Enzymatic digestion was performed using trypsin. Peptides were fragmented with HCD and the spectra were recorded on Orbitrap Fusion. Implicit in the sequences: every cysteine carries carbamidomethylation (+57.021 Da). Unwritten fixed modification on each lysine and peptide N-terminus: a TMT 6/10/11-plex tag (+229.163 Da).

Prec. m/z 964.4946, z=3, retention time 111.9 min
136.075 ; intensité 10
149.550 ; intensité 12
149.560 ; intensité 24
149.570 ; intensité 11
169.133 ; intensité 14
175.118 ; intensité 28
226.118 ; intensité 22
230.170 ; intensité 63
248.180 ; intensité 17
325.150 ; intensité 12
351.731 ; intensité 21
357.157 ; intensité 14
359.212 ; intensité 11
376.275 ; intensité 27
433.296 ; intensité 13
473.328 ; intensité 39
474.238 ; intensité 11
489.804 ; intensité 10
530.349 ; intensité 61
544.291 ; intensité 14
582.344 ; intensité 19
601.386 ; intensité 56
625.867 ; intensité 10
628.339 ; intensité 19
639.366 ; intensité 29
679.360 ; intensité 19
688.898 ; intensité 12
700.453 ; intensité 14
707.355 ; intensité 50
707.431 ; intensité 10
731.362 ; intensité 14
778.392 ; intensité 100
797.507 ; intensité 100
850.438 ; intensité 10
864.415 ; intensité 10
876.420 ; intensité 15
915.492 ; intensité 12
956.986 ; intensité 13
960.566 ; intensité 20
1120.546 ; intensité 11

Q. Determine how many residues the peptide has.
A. Number of residues: 24.

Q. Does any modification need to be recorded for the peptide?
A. Negative.

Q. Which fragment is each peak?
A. immonium Y = 136.075; int PAG = 226.118; tag ion = 230.170; int PAGM = 357.157; b1 = 359.212; y1 = 376.275; y2 = 473.328; y3 = 530.349; b3 = 544.291; y4 = 601.386; a4 = 679.360; y5 = 700.453; b4 = 707.355; b5 = 778.392; y6 = 797.507; y17-NH3^2+ = 956.986; y7 = 960.566; b9 = 1120.546

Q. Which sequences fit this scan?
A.
1. EQGYAPSGTVNQNPAGMYPVAGPK 99%

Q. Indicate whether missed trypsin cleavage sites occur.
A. None.

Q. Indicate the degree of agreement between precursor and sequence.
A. Calc. m/z 964.4969, error -2.4 ppm.

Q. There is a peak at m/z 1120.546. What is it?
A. The peak at m/z 1120.546 is assigned to b9, which represents the first 9 residues (EQGYAPSGT), charge 1+.